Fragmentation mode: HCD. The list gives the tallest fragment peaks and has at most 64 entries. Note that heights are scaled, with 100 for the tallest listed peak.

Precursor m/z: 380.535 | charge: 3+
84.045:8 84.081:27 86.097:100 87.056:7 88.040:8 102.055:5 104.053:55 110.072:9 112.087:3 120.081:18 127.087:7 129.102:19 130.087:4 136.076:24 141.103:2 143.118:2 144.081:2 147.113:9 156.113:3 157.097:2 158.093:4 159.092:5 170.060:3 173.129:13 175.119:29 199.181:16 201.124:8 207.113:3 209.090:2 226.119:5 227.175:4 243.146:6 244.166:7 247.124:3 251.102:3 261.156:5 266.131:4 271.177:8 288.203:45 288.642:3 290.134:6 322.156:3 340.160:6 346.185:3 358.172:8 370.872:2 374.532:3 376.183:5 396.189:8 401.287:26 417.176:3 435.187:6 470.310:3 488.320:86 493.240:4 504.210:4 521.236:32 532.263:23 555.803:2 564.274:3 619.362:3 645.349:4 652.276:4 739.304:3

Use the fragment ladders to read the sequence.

Charge 3+ and m/z 380.535 put the neutral mass of the precursor at 1138.583 Da.

Here is the y series, read from the C-terminus and starting from water plus a proton (19.018):
y1 175.119: +156.101 = R
y2 288.203: +113.084 = L/I
y3 401.287: +113.084 = L/I
y4 488.320: +87.033 = S
y5 619.362: +131.042 = M
The last y ion falls 520.23 short of MH+, which corresponds to unidentified residues

The b-ion series, read from the N-terminus, with a start of 1.007 (one proton):
b2 243.146: +242.139 = a gap consistent with E + L/I, or K + N
b3 358.172: +115.026 = D
b4 521.236: +163.064 = Y
b5 652.276: +131.040 = M
b6 739.304: +87.028 = S
Subtracting water and the last b ion from MH+: 382.28 = unidentified residues

Combined: {242.139}DYMSLLR. These steps give only the mass of each gap. L = Leu or Ile.

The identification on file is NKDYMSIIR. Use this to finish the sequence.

242.139 Da is NK, whose residues add up to 242.138.
Its calculated mass is 1138.580 Da, and the precursor gives 1138.583.

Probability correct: 0.99
Annotation:
84.081	imm(K-NH3)
86.097	imm(L/I)
87.056	a1
88.040	imm(D)
104.053	imm(M)
112.087	imm(R-NH3)
136.076	imm(Y)
158.093	y1-NH3
173.129	int(SI-CO)
175.119	y1
199.181	int(II-CO)
201.124	int(SI)
226.119	b2-NH3
227.175	int(II)
243.146	b2
271.177	y2-NH3
288.203	y2
340.160	b3-H2O
358.172	b3
374.532	prec-H2O+++
401.287	y3
470.310	y4-H2O
488.320	y4
493.240	a4
504.210	b4-NH3
521.236	b4
619.362	y5
652.276	b5
739.304	b6